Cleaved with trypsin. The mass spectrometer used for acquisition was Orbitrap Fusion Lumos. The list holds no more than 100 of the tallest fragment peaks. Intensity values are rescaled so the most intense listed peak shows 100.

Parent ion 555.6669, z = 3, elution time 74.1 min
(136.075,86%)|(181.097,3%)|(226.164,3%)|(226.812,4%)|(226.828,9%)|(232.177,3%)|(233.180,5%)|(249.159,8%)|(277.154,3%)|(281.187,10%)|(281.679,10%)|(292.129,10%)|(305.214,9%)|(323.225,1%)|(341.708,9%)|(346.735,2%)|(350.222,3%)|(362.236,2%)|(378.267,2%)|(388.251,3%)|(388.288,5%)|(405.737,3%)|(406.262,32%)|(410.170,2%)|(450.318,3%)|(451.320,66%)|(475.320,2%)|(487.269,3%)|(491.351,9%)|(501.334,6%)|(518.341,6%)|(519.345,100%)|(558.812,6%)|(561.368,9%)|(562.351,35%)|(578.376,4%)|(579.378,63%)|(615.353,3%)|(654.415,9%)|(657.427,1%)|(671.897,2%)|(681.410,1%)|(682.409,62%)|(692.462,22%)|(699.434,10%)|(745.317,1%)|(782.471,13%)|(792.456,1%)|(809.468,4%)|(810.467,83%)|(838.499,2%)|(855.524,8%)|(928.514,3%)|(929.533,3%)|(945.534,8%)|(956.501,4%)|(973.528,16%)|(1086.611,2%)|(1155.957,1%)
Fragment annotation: y1 at 451.32, y1^2+ at 226.16, y2 at 579.38, y3 at 692.46, y3^2+ at 346.74, y4 at 855.52, b1 at 406.26, b2 at 519.35, b3 at 682.41, b4 at 810.47, b5 at 973.53, b6 at 1086.61, y2-H2O at 561.37, y2-NH3 at 562.35, y2-NH3^2+ at 281.68, y4-NH3 at 838.50, b2-H2O at 501.33, b4-H2O at 792.46, b5-NH3 at 956.50, a1 at 378.27, a2 at 491.35, a3 at 654.42, a4 at 782.47, a5 at 945.53, internal-IY-CO at 249.16, internal-IY at 277.15, internal-YQ at 292.13, imm. Y at 136.08, cleaved tag at 305.21
Candidates, best first:
- [+304.2071]-TIYQYLQK[+304.2071] (99%)
Mods: a TMTpro tag on the N-terminus and a TMTpro tag on K8 | Molecular formula: C66[13C]14H127N13[15N]4O20 | Matched intensity: 86% | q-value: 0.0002 | Measured neutral mass: 1663.979 Da | Order not shown by the fragments: none